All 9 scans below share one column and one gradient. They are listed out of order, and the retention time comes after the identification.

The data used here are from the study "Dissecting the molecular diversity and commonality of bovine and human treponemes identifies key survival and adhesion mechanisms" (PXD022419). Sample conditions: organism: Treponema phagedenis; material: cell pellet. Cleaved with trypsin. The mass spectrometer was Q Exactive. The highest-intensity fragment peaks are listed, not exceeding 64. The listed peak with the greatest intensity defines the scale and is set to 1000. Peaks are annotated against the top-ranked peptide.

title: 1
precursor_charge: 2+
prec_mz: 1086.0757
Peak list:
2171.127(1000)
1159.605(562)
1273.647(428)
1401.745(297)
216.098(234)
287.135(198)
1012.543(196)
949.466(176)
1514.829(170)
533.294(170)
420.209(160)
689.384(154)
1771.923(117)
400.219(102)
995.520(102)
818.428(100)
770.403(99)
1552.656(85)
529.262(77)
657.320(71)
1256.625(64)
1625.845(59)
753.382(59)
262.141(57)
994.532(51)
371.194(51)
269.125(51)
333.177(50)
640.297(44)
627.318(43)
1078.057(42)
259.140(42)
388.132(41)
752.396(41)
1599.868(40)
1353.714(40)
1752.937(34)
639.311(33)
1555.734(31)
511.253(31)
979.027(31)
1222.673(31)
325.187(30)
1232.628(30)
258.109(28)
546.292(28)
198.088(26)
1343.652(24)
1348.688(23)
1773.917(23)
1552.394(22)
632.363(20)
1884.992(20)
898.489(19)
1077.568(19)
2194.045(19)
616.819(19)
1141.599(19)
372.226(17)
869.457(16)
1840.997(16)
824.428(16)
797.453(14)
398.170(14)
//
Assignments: [(262.14, "y2 +DK"), (333.18, "y3 +A"), (420.21, "y4 +S"), (533.29, "y5 +L"), (632.36, "y6 +V"), (689.38, "y7 +G"), (818.43, "y8 +E"), (949.47, "y9 +M"), (1159.61, "y11 +PI"), (1273.65, "y12 +N"), (1401.75, "y13 +K"), (1514.83, "y14 +L"), (1771.92, "y16 +EQ"), (216.10, "b2 +NT"), (287.14, "b3 +A"), (400.22, "b4 +I"), (529.26, "b5 +E"), (657.32, "b6 +Q"), (770.40, "b7 +L"), (1012.54, "b9 +KN"), (1222.67, "b11 +PI"), (1353.71, "b12 +M"), (1141.60, "y11-H2O"), (1256.63, "y12-NH3"), (1625.85, "y15-NH3"), (198.09, "b2-H2O"), (269.13, "b3-H2O"), (511.25, "b5-H2O"), (639.31, "b6-H2O"), (640.30, "b6-NH3"), (752.40, "b7-H2O"), (753.38, "b7-NH3"), (994.53, "b9-H2O"), (995.52, "b9-NH3"), (546.29, "b10-H2O^2+"), (259.14, "a3"), (372.23, "a4"), (1077.57, "p-NH3^2+"), (2171.13, "p"), (258.11, "EQ internal"), (325.19, "NPI internal"), (371.19, "IEQ internal"), (627.32, "PIMEGV internal")]
Candidate: NTAIEQLKNPIMEGVLSADK
Confidence in the match: confident, 99%
Competing matches: nothing close
RT: 60.2 min

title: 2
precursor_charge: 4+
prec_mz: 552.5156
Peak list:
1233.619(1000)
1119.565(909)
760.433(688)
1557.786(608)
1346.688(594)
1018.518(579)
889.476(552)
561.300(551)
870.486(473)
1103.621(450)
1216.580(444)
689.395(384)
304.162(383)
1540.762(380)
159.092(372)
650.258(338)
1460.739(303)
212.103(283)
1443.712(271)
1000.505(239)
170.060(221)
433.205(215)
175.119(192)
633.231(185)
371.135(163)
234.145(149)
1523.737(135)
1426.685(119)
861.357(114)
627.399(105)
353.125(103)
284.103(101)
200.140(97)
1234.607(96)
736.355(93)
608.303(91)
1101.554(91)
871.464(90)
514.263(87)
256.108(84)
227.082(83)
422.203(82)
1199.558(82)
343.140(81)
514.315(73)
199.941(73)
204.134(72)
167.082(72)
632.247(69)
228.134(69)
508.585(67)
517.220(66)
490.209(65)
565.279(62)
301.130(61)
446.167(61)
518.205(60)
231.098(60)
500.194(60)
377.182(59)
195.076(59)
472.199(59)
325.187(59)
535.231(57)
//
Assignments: [(175.12, "y1 +R"), (304.16, "y2 +E"), (433.21, "y3 +E"), (561.30, "y4 +K"), (689.40, "y5 +K"), (760.43, "y6 +A"), (889.48, "y7 +E"), (1018.52, "y8 +E"), (1119.57, "y9 +T"), (1233.62, "y10 +N"), (1346.69, "y11 +L"), (1460.74, "y12 +N"), (1557.79, "y13 +P"), (301.13, "b3 +WGG"), (535.23, "b5 +SF"), (650.26, "b6 +D"), (861.36, "b8 +PN"), (871.46, "y7-H2O"), (1000.51, "y8-H2O"), (1101.55, "y9-H2O"), (1216.58, "y10-NH3"), (608.30, "y10-H2O^2+"), (1443.71, "y12-NH3"), (1540.76, "y13-NH3"), (517.22, "b5-H2O"), (632.25, "b6-H2O"), (736.36, "p^3+"), (200.14, "AK internal"), (212.10, "PN internal"), (228.13, "NL internal"), (231.10, "TE internal"), (325.19, "PNL internal"), (159.09, "imm(W)")]
Candidate: WGGSFDPNLNTEEAKKEER
Confidence in the match: confident, 99%
Competing matches: nothing close
RT: 38.5 min

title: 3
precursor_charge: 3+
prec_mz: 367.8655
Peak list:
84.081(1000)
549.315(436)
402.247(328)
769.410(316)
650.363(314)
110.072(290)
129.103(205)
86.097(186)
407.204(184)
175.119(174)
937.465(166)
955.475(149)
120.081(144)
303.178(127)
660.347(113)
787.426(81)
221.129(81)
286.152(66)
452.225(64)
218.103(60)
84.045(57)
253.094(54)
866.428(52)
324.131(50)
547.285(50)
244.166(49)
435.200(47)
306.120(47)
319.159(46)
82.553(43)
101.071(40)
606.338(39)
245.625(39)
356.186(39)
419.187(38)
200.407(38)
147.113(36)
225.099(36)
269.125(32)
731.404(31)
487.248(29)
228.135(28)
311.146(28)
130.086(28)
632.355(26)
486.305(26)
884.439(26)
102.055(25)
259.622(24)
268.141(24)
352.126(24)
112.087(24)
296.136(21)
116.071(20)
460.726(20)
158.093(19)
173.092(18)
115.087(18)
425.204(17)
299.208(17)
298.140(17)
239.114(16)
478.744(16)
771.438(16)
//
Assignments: [(175.12, "y1 +R"), (303.18, "y2 +Q"), (402.25, "y3 +V"), (549.32, "y4 +F"), (650.36, "y5 +T"), (787.43, "y6 +H"), (487.25, "y8^2+ +AD"), (452.23, "b4"), (158.09, "y1-NH3"), (286.15, "y2-NH3"), (632.36, "y5-H2O"), (769.41, "y6-H2O"), (884.44, "y7-H2O"), (955.48, "y8-H2O"), (298.14, "b3-NH3"), (435.20, "b4-NH3"), (218.10, "b4-NH3^2+"), (225.10, "DH-CO internal"), (228.14, "VQ internal"), (239.11, "HT internal"), (253.09, "DH internal"), (324.13, "ADH internal"), (84.05, "imm(Q-NH3)"), (84.08, "imm(K-NH3)"), (101.07, "imm(Q)"), (110.07, "imm(H)"), (112.09, "imm(R-NH3)"), (120.08, "imm(F)")]
Candidate: KADHTFVQR
Confidence in the match: confident, 99%
Competing matches: nothing close
RT: 16.1 min

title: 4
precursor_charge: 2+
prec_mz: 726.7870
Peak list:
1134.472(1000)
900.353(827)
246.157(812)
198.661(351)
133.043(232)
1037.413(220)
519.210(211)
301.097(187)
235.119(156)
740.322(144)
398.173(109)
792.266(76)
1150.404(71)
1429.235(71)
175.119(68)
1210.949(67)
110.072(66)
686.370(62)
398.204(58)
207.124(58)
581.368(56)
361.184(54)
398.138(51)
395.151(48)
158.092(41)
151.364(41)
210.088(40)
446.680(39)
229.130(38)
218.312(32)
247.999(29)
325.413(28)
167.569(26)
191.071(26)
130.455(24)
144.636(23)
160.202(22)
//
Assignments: [(175.12, "y1 +R"), (246.16, "y2 +A"), (361.18, "y3 +D"), (740.32, "y6 +SYE"), (900.35, "y7 +C[Carbamidomethyl]"), (1037.41, "y8 +H"), (519.21, "y8^2+"), (1134.47, "y9 +P"), (158.09, "y1-NH3"), (229.13, "y2-NH3"), (301.10, "b3-H2O"), (207.12, "PH-CO internal"), (235.12, "PH internal"), (395.15, "C[Carbamidomethyl]PH internal"), (110.07, "imm(H)"), (133.04, "imm(C(cam))")]
Candidate: GTC[Carbamidomethyl]PHC[Carbamidomethyl]SYEDAR
Confidence in the match: confident, 99%
Competing matches: nothing close
RT: 18.5 min

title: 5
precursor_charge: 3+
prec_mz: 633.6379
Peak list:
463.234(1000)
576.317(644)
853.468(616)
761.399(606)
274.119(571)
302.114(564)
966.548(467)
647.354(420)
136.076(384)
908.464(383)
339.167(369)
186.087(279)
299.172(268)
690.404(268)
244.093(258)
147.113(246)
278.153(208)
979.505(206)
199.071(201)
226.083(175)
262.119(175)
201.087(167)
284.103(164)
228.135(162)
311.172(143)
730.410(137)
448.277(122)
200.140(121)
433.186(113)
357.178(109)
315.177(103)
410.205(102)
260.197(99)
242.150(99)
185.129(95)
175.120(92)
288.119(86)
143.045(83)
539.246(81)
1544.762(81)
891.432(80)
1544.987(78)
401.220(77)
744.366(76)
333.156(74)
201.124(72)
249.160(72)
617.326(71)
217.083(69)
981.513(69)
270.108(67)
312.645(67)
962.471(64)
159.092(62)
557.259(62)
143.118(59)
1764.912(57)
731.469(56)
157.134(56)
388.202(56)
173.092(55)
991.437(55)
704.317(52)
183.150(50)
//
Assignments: [(147.11, "y1 +K"), (278.15, "y2 +M"), (463.23, "y4 +GQ"), (576.32, "y5 +L"), (647.35, "y6 +A"), (761.40, "y7 +N"), (908.46, "y8 +F"), (979.51, "y9 +A"), (244.09, "b2 +EN"), (357.18, "b3 +L"), (557.26, "b5 +AE"), (704.32, "b6 +F"), (991.44, "b9 +SEA"), (388.20, "y3-H2O"), (744.37, "y7-NH3"), (891.43, "y8-NH3"), (962.47, "y9-NH3"), (226.08, "b2-H2O"), (339.17, "b3-H2O"), (410.21, "b4-H2O"), (539.25, "b5-H2O"), (157.13, "LA-CO internal"), (173.09, "AE-CO internal"), (185.13, "LA internal"), (186.09, "NA internal"), (199.07, "SE-H2O internal"), (200.14, "NL-CO internal"), (201.09, "AE internal"), (217.08, "SE internal"), (228.14, "NL internal"), (242.15, "ALG internal"), (262.12, "FN internal"), (270.11, "SEA-H2O internal"), (288.12, "SEA internal"), (299.17, "NLA internal"), (333.16, "AFN internal")]
Candidate: ENLAEFSEAFNALGQMK
Confidence in the match: confident, 99%
Competing matches: nothing close
RT: 73.9 min

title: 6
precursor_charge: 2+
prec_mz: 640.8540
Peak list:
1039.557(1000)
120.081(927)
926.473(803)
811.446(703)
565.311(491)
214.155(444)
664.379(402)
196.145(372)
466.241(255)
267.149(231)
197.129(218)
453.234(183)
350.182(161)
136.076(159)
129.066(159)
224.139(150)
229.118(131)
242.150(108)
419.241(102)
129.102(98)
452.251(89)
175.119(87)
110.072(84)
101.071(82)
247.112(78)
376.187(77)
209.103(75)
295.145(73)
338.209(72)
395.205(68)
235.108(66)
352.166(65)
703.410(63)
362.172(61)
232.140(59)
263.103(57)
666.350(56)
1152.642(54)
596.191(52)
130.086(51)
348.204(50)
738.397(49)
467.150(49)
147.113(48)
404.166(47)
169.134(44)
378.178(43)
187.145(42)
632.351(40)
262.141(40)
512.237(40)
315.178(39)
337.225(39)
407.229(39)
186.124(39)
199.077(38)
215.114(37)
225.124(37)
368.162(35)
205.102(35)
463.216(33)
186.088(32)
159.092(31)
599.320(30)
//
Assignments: [(175.12, "y1 +R"), (232.14, "y2 +G"), (395.21, "y3 +Y"), (466.24, "y4 +A"), (565.31, "y5 +V"), (664.38, "y6 +V"), (811.45, "y7 +F"), (926.47, "y8 +D"), (1039.56, "y9 +I"), (1152.64, "y10 +I"), (242.15, "b2 +QI"), (215.11, "y2-NH3"), (378.18, "y3-NH3"), (224.14, "b2-H2O"), (225.12, "b2-NH3"), (337.23, "b3-H2O"), (338.21, "b3-NH3"), (452.25, "b4-H2O"), (453.23, "b4-NH3"), (599.32, "b5-H2O"), (101.07, "a1"), (214.16, "a2"), (229.12, "ID internal"), (235.11, "AY internal"), (263.10, "DF internal"), (362.17, "DFV internal"), (376.19, "IDF internal"), (120.08, "imm(F)"), (136.08, "imm(Y)")]
Candidate: QIIDFVVAYGR
Confidence in the match: confident, 99%
Competing matches: nothing close
RT: 64.1 min

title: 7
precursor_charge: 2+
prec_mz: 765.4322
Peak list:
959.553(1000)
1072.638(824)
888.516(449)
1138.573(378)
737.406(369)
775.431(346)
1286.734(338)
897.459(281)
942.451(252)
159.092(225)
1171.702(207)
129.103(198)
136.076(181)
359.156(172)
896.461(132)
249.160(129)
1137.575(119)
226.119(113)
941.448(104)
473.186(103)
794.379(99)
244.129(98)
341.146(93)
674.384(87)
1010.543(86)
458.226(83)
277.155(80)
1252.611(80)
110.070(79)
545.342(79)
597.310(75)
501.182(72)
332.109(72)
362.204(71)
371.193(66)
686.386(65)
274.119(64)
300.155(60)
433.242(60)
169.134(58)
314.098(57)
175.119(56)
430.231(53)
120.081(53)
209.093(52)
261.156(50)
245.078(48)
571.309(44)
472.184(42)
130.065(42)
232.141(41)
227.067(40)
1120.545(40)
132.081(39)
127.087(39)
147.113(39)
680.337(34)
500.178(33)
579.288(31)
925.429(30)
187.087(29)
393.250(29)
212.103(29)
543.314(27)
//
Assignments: [(175.12, "y1 +R"), (545.34, "y5"), (674.38, "y6 +E"), (775.43, "y7 +T"), (888.52, "y8 +I"), (959.55, "y9 +A"), (1072.64, "y10 +L"), (1171.70, "y11 +V"), (1286.73, "y12 +D"), (244.13, "b2 +DK"), (359.16, "b3 +D"), (458.23, "b4 +V"), (571.31, "b5 +L"), (226.12, "b2-H2O"), (341.15, "b3-H2O"), (430.23, "a4"), (543.31, "a5")]
Candidate: DKDVLAITESIVAR
Confidence in the match: confident, 99%
Competing matches: nothing close
RT: 60.5 min

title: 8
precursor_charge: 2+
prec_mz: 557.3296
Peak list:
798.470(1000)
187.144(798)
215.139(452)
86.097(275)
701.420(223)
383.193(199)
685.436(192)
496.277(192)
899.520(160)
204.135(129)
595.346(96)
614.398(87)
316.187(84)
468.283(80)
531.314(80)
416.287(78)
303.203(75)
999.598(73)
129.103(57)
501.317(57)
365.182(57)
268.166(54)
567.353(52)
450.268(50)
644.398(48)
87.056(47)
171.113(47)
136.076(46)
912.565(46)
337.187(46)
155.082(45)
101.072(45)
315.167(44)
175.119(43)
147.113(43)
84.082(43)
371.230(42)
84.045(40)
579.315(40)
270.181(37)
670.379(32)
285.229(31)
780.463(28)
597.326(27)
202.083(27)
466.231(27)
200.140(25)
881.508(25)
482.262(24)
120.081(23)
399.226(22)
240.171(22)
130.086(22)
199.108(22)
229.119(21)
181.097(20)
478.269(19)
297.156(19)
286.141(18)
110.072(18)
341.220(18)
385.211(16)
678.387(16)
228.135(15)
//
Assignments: [(147.11, "y1 +K"), (204.14, "y2 +G"), (303.20, "y3 +V"), (416.29, "y4 +L"), (531.31, "y5 +D"), (644.40, "y6 +I"), (701.42, "y7 +G"), (798.47, "y8 +P"), (899.52, "y9 +T"), (450.27, "y9^2+"), (215.14, "b2 +TL"), (316.19, "b3 +T"), (129.10, "y1-H2O"), (130.09, "y1-NH3"), (780.46, "y8-H2O"), (881.51, "y9-H2O"), (187.14, "a2"), (155.08, "PG internal"), (171.11, "GI internal"), (181.10, "TP-H2O internal"), (199.11, "TP internal"), (229.12, "ID internal"), (268.17, "PGI internal"), (270.18, "LVG internal"), (286.14, "GID internal"), (383.19, "PGID internal"), (385.21, "DLVG internal"), (399.23, "GIDL internal"), (496.28, "PGIDL internal"), (595.35, "PGIDLV internal"), (84.08, "imm(K-NH3)"), (86.10, "imm(L/I)")]
Candidate: TLTPGIDLVGK
Confidence in the match: confident, 99%
Competing matches: nothing close
Likely also present: ISNLAIINVR (2+), giving y1 175.12, b3 315.17, y4 501.32, y5 614.40, y6 685.44, y8 912.57, y9 999.60
RT: 50.2 min

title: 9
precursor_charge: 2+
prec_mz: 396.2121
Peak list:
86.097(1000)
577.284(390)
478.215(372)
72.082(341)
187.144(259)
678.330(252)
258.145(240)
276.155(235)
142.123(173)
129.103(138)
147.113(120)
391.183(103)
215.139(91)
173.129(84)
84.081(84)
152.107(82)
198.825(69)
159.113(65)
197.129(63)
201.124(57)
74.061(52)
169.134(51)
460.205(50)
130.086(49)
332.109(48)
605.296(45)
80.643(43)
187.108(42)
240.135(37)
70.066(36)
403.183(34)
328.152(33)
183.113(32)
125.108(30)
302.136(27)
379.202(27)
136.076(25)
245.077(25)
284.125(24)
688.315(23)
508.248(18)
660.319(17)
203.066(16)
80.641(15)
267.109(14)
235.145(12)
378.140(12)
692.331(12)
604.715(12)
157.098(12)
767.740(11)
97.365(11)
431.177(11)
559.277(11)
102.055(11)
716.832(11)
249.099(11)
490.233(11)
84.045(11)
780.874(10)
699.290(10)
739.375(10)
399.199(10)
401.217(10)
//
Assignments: [(147.11, "y1 +K"), (276.16, "y2 +E"), (391.18, "y3 +D"), (478.22, "y4 +S"), (577.28, "y5 +V"), (678.33, "y6 +T"), (215.14, "b2 +LT"), (129.10, "y1-H2O"), (130.09, "y1-NH3"), (258.15, "y2-H2O"), (460.21, "y4-H2O"), (559.28, "y5-H2O"), (660.32, "y6-H2O"), (197.13, "b2-H2O"), (187.14, "a2"), (159.11, "VS-CO internal"), (173.13, "TV-CO internal"), (183.11, "TV-H2O internal"), (187.11, "VS internal"), (201.12, "TV internal"), (203.07, "SD internal"), (245.08, "DE internal"), (284.13, "VSD-H2O internal"), (302.14, "VSD internal"), (332.11, "SDE internal"), (403.18, "TVSD internal"), (431.18, "VSDE internal"), (72.08, "imm(V)"), (74.06, "imm(T)"), (84.05, "imm(E-H2O)"), (84.08, "imm(K-NH3)"), (86.10, "imm(L/I)"), (102.06, "imm(E)")]
Candidate: LTVSDEK
Confidence in the match: confident, 99%
Competing matches: nothing close
RT: 19.8 min